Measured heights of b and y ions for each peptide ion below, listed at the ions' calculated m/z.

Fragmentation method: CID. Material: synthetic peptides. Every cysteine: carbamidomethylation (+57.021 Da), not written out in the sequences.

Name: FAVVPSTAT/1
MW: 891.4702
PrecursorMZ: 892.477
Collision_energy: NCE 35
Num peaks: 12
292.150 5 y3+
318.181 25 b3+
379.182 4 y4+
417.250 37 b4+
476.235 999 y5+
514.302 14 b5+
575.304 155 y6+
601.334 22 b6+
674.372 154 y7+
702.382 125 b7+
745.409 48 y8+
773.419 400 b8+

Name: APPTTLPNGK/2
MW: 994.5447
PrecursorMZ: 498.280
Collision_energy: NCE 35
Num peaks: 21
147.113 9 y1+
169.097 150 b2+
204.134 40 y2+
264.661 7 y5++
266.150 18 b3+
315.184 2 y6++
318.177 12 y3+
367.198 45 b4+
414.235 516 y8++
415.230 116 y4+
462.761 537 y9++
468.245 79 b5+
528.314 45 y5+
581.329 147 b6+
629.362 51 y6+
678.382 8 b7+
730.409 52 y7+
792.425 11 b8+
827.462 999 y8+
849.446 17 b9+
924.515 7 y9+

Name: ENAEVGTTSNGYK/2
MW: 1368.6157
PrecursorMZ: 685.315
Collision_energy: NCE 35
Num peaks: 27
244.093 12 b2+
310.176 12 y2+
315.130 30 b3+
335.164 5 y6++
367.198 24 y3+
414.198 23 y8++
444.173 55 b4+
463.733 8 y9++
481.241 50 y4+
528.254 7 y10++
543.241 159 b5+
563.772 24 y11++
568.273 100 y5+
600.262 26 b6+
669.320 153 y6+
701.310 11 b7+
770.368 106 y7+
802.358 20 b8+
827.389 999 y8+
889.390 7 b9+
926.458 419 y9+
1003.433 8 b10+
1055.500 88 y10+
1060.454 8 b11+
1126.537 80 y11+
1223.517 25 b12+
1240.580 1 y12+